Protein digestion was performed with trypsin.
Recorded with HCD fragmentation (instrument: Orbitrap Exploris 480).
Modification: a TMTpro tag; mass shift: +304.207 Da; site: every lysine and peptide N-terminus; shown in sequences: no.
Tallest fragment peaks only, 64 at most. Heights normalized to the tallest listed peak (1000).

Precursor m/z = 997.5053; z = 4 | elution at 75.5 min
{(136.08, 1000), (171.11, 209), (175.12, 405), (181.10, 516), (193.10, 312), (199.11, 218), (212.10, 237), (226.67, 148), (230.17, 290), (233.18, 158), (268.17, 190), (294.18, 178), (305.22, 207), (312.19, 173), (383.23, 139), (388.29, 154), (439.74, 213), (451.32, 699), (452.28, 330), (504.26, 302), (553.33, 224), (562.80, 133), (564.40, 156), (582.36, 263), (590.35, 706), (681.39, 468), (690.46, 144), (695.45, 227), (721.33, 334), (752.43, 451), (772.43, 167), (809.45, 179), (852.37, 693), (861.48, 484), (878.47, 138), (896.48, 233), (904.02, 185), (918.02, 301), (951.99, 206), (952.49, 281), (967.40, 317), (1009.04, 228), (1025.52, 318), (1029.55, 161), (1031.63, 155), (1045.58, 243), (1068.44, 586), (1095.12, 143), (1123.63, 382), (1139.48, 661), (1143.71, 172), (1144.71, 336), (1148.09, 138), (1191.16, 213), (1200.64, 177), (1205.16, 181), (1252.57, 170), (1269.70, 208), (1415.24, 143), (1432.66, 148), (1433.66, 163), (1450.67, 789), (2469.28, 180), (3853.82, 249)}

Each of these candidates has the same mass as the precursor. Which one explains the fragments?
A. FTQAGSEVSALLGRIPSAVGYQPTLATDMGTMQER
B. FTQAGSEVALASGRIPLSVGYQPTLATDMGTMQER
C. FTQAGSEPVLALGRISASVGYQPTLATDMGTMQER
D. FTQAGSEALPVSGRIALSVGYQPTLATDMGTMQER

A
A count of matched b and y ions gives 21 for A, 19 for B, 19 for C and 19 for D.

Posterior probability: 99%
Interpreted peaks: immonium Y = 136.08, y13 = 1450.67, y7 = 852.37, y10 = 1139.48, y9 = 1068.44, int. PT-18 = 181.10, b14^2+ = 861.48, b3 = 681.39, b4 = 752.43, y1 = 175.12, b20^2+ = 1123.63, y6 = 721.33, b1 = 452.28, b7 = 1025.52, y8 = 967.40, b15^2+ = 918.02, b18^2+ = 1045.58, b6 = 896.48, b2 = 553.33, int. PT = 199.11, int. LG = 171.11, whole tag = 305.22, b21^2+ = 1205.16, b5 = 809.45, int. PTL-18 = 294.18, int. PTL = 312.19, y11 = 1252.57, y13-18 isotope = 1433.66, y13-18 = 1432.66, b19^2+ = 1095.12, int. PTLA = 383.23, b6-18 = 878.47